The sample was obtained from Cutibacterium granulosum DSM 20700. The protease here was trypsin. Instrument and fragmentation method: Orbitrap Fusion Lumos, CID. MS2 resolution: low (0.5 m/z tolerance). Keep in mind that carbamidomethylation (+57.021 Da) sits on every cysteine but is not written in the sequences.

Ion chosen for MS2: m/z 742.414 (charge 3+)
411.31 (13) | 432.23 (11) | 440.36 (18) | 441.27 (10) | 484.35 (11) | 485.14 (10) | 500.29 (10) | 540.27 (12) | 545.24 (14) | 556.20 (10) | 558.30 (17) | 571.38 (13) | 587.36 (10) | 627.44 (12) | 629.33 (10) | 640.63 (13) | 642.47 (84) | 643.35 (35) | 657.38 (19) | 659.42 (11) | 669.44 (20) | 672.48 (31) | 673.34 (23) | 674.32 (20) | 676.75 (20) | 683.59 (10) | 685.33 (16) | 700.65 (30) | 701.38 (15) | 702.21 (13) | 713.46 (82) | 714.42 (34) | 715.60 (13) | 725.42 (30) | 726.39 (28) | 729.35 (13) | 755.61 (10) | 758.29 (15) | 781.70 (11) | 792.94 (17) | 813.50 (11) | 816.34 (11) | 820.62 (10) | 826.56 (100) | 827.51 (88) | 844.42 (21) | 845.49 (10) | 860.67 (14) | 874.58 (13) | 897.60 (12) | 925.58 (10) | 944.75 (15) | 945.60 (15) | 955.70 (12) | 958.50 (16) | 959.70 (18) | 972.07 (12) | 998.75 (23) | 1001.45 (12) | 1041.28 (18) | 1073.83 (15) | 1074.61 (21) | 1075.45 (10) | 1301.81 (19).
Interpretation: AMLQDIATLTGGQVIAPEVGLK
Match confidence: 90%
Mods: none | Share of listed intensity explained: 40% | Cleavages seen: 9 of 21 | Precursor neutral mass: 2224.220 Da
Assigned peaks: y5 (545.24); y11²⁺ (556.20); b11²⁺ (558.30); y6 (642.47); y6 isotope (643.35); b6 (672.48); b14²⁺ (700.65); y7 (713.46); y7 isotope (714.42); b7-H2O (725.42); y8 (826.56); b8 (844.42); b8 isotope (845.49); y9 (925.58); y19²⁺ (955.70)